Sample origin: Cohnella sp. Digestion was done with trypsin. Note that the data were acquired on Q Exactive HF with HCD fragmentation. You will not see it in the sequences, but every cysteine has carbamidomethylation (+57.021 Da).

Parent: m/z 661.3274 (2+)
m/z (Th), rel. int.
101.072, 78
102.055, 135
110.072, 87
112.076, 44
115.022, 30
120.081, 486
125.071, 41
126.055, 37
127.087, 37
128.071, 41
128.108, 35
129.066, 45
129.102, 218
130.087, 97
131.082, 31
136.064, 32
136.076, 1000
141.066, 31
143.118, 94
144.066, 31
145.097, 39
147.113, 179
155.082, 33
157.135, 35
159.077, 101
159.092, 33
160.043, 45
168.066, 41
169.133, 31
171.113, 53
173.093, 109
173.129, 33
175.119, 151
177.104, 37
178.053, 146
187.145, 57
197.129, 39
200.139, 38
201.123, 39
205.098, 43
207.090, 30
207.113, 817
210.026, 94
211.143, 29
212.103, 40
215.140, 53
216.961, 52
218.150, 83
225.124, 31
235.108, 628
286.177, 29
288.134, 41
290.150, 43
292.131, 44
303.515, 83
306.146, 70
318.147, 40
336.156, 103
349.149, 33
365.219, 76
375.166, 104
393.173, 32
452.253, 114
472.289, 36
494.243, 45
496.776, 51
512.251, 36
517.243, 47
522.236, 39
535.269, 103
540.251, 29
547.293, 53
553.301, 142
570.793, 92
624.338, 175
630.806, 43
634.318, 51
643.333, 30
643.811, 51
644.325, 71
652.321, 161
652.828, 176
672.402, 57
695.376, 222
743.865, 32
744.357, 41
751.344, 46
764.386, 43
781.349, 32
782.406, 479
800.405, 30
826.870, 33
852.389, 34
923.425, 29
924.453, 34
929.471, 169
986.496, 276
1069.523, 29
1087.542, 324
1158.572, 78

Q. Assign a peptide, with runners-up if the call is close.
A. YATGFSAATSFAK, probability 0.99

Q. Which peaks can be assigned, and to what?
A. 147.11 -> y1, 218.15 -> y2, 365.22 -> y3, 452.25 -> y4, 553.30 -> y5, 624.34 -> y6, 695.38 -> y7, 782.41 -> y8, 929.47 -> y9, 986.50 -> y10, 1087.54 -> y11, 1158.57 -> y12, 235.11 -> b2, 336.16 -> b3, 393.17 -> b4, 540.25 -> b5, 129.10 -> y1-H2O, 130.09 -> y1-NH3, 200.14 -> y2-H2O, 201.12 -> y2-NH3, 764.39 -> y8-H2O, 1069.52 -> y11-H2O, 535.27 -> y11-H2O 2+, 570.79 -> y12-H2O 2+, 318.15 -> b3-H2O, 375.17 -> b4-H2O, 522.24 -> b5-H2O, 751.34 -> b8-H2O, 852.39 -> b9-H2O, 207.11 -> a2, 512.25 -> a5, 652.32 -> parent-H2O 2+, 131.08 -> int. TG-CO, 141.07 -> int. TG-H2O, 145.10 -> int. AT-CO, 155.08 -> int. AT-H2O, 159.08 -> int. TG, 173.09 -> int. AT, 177.10 -> int. GF-CO, 205.10 -> int. GF, 288.13 -> int. TGF-H2O, 292.13 -> int. GFS, 306.15 -> int. TGF, 120.08 -> imm(F), 136.08 -> imm(Y), 652.83 -> parent-H2O 2+ 13C